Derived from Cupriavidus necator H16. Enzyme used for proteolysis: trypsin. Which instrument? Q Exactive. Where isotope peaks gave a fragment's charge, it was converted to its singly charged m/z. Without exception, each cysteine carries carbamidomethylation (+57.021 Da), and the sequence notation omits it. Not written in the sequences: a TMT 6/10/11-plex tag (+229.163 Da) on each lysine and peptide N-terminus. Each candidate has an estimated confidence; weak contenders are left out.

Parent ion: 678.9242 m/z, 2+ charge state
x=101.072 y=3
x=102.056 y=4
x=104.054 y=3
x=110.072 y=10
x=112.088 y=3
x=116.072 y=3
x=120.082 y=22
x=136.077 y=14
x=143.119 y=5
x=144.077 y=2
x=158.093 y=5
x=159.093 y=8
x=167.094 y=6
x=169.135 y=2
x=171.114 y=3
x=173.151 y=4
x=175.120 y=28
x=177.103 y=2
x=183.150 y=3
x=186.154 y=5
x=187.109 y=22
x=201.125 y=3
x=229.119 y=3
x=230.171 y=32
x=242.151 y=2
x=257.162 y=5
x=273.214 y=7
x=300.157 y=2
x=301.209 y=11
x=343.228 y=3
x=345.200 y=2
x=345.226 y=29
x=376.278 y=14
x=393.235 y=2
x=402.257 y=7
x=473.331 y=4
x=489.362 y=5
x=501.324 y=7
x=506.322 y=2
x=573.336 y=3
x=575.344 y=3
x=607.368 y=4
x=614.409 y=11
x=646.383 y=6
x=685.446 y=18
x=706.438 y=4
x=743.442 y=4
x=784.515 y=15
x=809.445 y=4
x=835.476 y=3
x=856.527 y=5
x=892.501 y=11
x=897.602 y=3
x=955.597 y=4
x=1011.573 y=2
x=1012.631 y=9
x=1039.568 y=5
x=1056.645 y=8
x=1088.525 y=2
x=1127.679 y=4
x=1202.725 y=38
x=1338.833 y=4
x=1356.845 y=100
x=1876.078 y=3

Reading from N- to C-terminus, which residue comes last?
The residue is arginine (R).

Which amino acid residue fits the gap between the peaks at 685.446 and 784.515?
The separation is 99.069, consistent with valine (V) at residue mass 99.068.

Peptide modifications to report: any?
No, nothing to report.

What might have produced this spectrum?
ATVLAVLDAVR, probability 0.99

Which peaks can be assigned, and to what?
112.088: R-NH3 immonium, 158.093: y1-NH3, 175.120: y1, 230.171: whole tag, 257.162: y2-NH3, 273.214: a1, 300.157: internal LDA, 301.209: b1, 345.226: y3, 402.257: b2, 473.331: a3, 501.324: b3, 573.336: y5, 614.409: b4, 685.446: b5, 743.442: y7, 784.515: b6, 856.527: y8, 897.602: b7, 955.597: y9, 1012.631: b8, 1056.645: y10, 1356.845: prec